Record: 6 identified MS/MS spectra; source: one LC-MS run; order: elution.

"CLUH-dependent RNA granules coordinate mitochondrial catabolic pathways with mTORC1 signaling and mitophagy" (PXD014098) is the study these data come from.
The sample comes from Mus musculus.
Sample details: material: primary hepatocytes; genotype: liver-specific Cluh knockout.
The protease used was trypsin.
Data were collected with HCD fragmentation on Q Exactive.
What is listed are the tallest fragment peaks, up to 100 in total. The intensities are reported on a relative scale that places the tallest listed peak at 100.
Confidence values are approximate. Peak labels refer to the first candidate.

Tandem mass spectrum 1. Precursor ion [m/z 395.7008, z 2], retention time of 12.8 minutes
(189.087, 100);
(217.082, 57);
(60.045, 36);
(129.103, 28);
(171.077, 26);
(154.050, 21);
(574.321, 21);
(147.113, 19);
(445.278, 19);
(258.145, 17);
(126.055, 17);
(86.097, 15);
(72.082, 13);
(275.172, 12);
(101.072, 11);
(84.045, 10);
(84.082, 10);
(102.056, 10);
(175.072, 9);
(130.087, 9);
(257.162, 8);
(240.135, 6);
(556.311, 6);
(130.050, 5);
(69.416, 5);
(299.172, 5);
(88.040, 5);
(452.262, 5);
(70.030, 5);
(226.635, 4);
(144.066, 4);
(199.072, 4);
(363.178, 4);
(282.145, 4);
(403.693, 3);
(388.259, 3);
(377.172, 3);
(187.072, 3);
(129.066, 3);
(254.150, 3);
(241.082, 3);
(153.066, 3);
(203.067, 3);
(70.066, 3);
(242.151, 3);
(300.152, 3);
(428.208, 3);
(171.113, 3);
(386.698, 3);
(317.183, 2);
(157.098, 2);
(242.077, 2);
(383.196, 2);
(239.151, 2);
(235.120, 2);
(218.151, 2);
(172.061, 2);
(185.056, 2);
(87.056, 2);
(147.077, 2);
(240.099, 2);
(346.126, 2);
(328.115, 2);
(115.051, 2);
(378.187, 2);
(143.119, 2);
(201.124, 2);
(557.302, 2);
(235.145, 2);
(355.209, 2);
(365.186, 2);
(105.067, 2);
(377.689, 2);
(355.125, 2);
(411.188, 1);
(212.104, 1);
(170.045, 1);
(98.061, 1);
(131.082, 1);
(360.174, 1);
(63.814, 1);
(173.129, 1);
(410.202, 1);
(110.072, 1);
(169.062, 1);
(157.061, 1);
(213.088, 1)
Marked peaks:
- 60.045: a1
- 84.045: imm. E-18
- 84.082: imm. K-17
- 86.097: imm. L/I
- 101.072: imm. Q
- 102.056: imm. E
- 129.103: y1-18
- 130.087: y1-17
- 143.119: internal GL-28
- 147.113: y1
- 169.062: internal EG-18
- 171.113: internal GL
- 187.072: internal EG
- 189.087: a2
- 199.072: b2-18
- 217.082: b2
- 242.151: internal LQ
- 257.162: y2-18
- 258.145: y2-17
- 275.172: y2
- 299.172: internal GLQ
- 328.115: b3-18
- 346.126: b3
- 386.698: p-18(2+)
- 388.259: y3
- 445.278: y4
- 556.311: y5-18
- 574.321: y5
Likeliest peptide: SEEGLQK (firm, 99%)

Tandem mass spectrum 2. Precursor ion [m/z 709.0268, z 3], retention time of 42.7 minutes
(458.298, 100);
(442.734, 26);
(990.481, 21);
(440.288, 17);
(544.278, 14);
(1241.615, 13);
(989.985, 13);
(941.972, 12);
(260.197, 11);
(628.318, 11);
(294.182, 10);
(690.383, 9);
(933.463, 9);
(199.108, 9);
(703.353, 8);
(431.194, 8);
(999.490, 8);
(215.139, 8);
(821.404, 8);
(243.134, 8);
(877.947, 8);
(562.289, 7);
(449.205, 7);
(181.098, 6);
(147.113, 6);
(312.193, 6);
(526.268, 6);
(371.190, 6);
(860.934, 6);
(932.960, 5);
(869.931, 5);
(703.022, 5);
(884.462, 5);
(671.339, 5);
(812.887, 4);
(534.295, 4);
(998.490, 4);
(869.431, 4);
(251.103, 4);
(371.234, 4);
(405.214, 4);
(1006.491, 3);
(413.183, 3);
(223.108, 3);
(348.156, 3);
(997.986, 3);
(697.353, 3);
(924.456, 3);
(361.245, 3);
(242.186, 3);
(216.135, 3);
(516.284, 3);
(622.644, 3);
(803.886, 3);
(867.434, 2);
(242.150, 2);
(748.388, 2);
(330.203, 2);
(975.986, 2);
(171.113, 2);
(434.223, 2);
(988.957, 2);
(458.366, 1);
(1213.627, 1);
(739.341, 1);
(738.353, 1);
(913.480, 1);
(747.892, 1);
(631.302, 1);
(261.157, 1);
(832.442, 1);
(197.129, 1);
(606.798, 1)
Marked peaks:
- 147.113: y1
- 215.139: a2
- 243.134: b2
- 261.157: y2
- 371.190: b3
- 405.214: y4
- 434.223: y8-17(2+)
- 442.734: y8(2+)
- 562.289: y11-18(2+)
- 606.798: y12(2+)
- 628.318: y18(3+)
- 631.302: y6
- 703.022: p-18(3+)
- 703.353: p-17(3+)
- 747.892: b14(2+)
- 812.887: y16-17(2+)
- 821.404: y16(2+)
- 860.934: b16(2+)
- 867.434: y8-17
- 869.431: y17-17(2+)
- 869.931: y17-17(2+)+i
- 877.947: y17(2+)
- 884.462: y8
- 913.480: b8
- 924.456: b18-17(2+)
- 932.960: b18(2+)
- 933.463: y18-17(2+)
- 941.972: y18(2+)
- 989.985: b19(2+)
- 990.481: b19(2+)+i
- 997.986: y19-17(2+)
- 998.490: y19-17(2+)+i
- 1006.491: y19(2+)
- 1213.627: a12
- 1241.615: b12
Likeliest peptide: LEQLGSREAGAEPRPESGNK (firm, 99%)

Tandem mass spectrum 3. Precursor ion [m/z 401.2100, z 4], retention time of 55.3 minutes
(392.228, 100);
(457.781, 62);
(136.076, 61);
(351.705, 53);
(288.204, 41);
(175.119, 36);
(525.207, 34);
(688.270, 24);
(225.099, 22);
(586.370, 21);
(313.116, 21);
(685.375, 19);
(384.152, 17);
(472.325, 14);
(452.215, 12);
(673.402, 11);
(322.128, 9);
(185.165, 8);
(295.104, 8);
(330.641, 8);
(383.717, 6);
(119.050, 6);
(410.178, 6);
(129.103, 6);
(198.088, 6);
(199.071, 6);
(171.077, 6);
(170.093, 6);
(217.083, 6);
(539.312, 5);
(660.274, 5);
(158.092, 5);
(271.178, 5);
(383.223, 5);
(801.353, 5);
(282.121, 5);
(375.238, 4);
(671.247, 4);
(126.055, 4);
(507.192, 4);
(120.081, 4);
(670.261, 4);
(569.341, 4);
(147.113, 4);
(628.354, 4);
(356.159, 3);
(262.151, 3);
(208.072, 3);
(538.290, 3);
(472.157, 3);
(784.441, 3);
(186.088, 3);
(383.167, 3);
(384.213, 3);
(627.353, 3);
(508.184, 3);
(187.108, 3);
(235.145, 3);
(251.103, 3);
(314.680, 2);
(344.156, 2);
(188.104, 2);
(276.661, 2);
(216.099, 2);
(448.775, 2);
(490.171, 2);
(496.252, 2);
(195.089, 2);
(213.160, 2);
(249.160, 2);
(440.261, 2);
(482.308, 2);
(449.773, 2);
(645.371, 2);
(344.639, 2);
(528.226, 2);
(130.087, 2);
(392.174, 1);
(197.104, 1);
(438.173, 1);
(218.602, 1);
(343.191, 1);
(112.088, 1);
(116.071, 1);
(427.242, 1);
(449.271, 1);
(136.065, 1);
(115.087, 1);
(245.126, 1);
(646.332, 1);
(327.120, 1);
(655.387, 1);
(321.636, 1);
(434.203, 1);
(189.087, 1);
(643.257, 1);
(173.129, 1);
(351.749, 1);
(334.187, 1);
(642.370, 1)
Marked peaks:
- 112.088: imm. R-17
- 136.076: imm. Y
- 158.092: y1-17
- 175.119: y1
- 185.165: internal LV-28
- 186.088: internal GQ
- 195.089: internal HG
- 197.104: a2
- 213.160: internal LV
- 225.099: b2
- 245.126: y2-17
- 262.151: y2
- 282.121: b3
- 314.680: y5-17(2+)
- 343.191: y6-17(2+)
- 344.639: b6(2+)
- 351.705: y6(2+)
- 375.238: y3
- 410.178: b4
- 427.242: internal VGNR
- 438.173: internal HGQD
- 448.775: y8-18(2+)
- 449.271: y8-17(2+)
- 457.781: y8(2+)
- 507.192: b5-18
- 508.184: b5-17
- 525.207: b5
- 539.312: y9(2+)
- 628.354: y5-17
- 660.274: a6
- 670.261: b6-18
- 671.247: b6-17
- 685.375: y6-17
- 688.270: b6
- 784.441: y7-17
- 801.353: b7
Likeliest peptide: SHGQDYLVGNRLSR (firm, 99%)

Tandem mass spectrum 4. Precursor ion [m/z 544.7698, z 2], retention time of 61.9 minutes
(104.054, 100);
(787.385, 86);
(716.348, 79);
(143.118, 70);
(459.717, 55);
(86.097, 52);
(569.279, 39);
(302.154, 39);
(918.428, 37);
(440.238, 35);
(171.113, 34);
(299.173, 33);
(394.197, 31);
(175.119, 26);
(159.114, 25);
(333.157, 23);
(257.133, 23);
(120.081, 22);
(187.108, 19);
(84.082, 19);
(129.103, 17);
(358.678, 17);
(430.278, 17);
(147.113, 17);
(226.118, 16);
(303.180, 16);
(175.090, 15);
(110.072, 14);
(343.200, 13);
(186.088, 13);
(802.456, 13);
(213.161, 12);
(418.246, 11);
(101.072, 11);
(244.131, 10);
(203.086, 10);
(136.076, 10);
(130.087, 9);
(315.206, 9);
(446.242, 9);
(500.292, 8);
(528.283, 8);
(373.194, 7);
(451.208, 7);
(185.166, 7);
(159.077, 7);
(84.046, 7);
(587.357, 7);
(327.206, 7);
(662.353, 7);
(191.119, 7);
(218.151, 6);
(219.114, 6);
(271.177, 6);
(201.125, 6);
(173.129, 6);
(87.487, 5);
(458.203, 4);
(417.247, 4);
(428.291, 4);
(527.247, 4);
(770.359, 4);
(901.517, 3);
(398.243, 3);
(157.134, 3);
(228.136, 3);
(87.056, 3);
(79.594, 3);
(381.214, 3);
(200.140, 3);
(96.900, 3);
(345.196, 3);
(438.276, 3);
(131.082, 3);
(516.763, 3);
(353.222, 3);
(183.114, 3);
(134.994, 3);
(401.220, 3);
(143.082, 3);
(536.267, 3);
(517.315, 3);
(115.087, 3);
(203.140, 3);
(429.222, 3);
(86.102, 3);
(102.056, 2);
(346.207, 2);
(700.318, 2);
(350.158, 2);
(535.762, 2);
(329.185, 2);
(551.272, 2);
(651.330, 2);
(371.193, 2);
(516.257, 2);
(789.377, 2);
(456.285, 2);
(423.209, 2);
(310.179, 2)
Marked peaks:
- 84.046: imm. E-18
- 86.097: imm. L/I
- 101.072: imm. Q
- 102.056: imm. E
- 104.054: imm. M
- 110.072: imm. H
- 120.081: imm. F
- 143.118: a2
- 171.113: b2
- 175.090: internal MA-28
- 175.119: y1
- 191.119: internal AF-28
- 203.086: internal MA
- 219.114: internal AF
- 302.154: b3
- 303.180: y2
- 345.196: a4
- 358.678: y5(2+)
- 373.194: b4
- 394.197: y6(2+)
- 423.209: y3-17
- 440.238: y3
- 451.208: y7-17(2+)
- 459.717: y7(2+)
- 516.257: y8(2+)
- 535.762: p-18(2+)
- 536.267: p-18(2+)+i
- 551.272: y4-18
- 569.279: y4
- 716.348: y5
- 770.359: y6-17
- 787.385: y6
- 918.428: y7
Likeliest peptide: GLMAFEHQR (firm, 99%)

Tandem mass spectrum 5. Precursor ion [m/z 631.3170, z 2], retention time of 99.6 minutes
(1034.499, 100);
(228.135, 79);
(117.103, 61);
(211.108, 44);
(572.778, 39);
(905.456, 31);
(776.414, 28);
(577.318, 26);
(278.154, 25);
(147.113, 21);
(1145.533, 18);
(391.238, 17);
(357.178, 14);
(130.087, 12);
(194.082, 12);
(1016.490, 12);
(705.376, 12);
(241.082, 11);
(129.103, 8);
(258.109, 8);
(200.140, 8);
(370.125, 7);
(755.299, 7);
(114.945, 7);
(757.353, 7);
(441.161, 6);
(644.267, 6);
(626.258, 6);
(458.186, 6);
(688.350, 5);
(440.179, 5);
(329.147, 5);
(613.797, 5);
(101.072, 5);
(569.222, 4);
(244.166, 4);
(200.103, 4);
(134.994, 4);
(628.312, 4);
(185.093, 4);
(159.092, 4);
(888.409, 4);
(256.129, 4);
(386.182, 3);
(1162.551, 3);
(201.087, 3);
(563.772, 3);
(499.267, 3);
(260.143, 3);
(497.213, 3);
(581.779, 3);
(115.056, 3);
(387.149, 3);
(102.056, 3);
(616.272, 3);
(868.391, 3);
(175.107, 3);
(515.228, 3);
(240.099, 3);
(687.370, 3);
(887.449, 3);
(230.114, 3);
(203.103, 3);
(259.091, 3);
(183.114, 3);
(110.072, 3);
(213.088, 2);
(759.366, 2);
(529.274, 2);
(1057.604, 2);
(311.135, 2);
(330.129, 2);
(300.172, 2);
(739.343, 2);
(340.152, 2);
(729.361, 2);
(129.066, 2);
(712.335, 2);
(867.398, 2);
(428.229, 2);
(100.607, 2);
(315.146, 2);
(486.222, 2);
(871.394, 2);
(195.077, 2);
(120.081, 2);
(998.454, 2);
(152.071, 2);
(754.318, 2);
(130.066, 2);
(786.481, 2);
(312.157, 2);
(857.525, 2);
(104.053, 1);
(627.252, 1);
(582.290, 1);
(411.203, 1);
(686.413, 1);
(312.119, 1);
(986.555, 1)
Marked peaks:
- 101.072: imm. Q
- 102.056: imm. E
- 104.053: imm. M
- 129.103: y1-18
- 130.087: y1-17
- 147.113: y1
- 159.092: imm. W
- 200.103: internal AQ
- 200.140: a2
- 201.087: internal EA
- 211.108: b2-17
- 228.135: b2
- 230.114: internal QE-28
- 240.099: internal QE-18
- 241.082: internal EE-18
- 258.109: internal QE
- 259.091: internal EE
- 260.143: y2-18
- 278.154: y2
- 300.172: internal WL
- 311.135: internal EAQ-18
- 312.119: internal EEA-18
- 315.146: internal QW
- 329.147: internal EAQ
- 330.129: internal EEA
- 340.152: b3-17
- 357.178: b3
- 386.182: internal AQW
- 387.149: internal QEE
- 391.238: y3
- 428.229: internal QWL
- 458.186: internal QEEA
- 486.222: b4
- 499.267: internal AQWL
- 515.228: internal EAQW
- 572.778: y9-18(2+)
- 577.318: y4
- 581.779: y9(2+)
- 688.350: y5-17
- 705.376: y5
- 776.414: y6
- 871.394: b7
- 887.449: y7-18
- 905.456: y7
- 1016.490: y8-18
- 1034.499: y8
- 1145.533: y9-17
- 1162.551: y9
Likeliest peptide: VQEEAQWLMK (firm, 99%)

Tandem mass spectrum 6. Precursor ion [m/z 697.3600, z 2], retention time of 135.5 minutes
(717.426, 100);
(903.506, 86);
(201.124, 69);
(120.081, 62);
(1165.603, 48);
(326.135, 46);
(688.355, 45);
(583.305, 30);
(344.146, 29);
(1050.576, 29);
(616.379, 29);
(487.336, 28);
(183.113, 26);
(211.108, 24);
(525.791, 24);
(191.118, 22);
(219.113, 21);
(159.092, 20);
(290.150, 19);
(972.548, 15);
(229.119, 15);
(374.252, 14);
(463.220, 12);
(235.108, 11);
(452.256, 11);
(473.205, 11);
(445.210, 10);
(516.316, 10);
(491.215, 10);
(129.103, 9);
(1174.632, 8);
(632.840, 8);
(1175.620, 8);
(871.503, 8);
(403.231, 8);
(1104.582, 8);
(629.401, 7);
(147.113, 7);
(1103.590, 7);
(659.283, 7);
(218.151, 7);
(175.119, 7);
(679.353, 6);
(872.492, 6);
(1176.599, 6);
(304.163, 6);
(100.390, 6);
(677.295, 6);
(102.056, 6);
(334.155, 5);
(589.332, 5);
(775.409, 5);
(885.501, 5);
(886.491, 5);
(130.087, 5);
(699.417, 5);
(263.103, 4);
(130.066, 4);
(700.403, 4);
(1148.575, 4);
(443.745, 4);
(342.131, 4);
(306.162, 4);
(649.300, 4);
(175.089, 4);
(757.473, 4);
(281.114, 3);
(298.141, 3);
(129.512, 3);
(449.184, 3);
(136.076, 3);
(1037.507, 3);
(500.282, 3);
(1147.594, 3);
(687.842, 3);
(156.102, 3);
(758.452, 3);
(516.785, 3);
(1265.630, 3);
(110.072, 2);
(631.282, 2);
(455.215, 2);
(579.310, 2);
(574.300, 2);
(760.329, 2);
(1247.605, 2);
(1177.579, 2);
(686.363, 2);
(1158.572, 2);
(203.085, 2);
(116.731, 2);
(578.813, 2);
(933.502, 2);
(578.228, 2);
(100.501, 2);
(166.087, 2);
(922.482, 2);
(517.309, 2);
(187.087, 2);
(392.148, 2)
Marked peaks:
- 102.056: a1
- 120.081: imm. F
- 129.103: y1-18
- 130.087: y1-17
- 147.113: y1
- 159.092: imm. W
- 201.124: a2
- 211.108: b2-18
- 218.151: y2
- 229.119: b2
- 235.108: internal DF-28
- 263.103: internal DF
- 306.162: internal FW-28
- 326.135: b3-18
- 334.155: internal FW
- 344.146: b3
- 374.252: y3
- 443.745: y7-17(2+)
- 449.184: internal DFW
- 452.256: y7(2+)
- 463.220: a4
- 473.205: b4-18
- 487.336: y4
- 491.215: b4
- 500.282: internal TELR
- 516.785: y8-18(2+)
- 525.791: y8(2+)
- 574.300: y9-18(2+)
- 583.305: y9(2+)
- 616.379: y5
- 632.840: y10(2+)
- 649.300: a5
- 659.283: b5-18
- 677.295: b5
- 688.355: p-18(2+)
- 699.417: y6-18
- 700.403: y6-17
- 717.426: y6
- 760.329: b6-18
- 885.501: y7-18
- 903.506: y7
- 1050.576: y8
- 1147.594: y9-18
- 1148.575: y9-17
- 1165.603: y9
- 1247.605: b10
Likeliest peptide: EVDFWTELRAK (firm, 99%)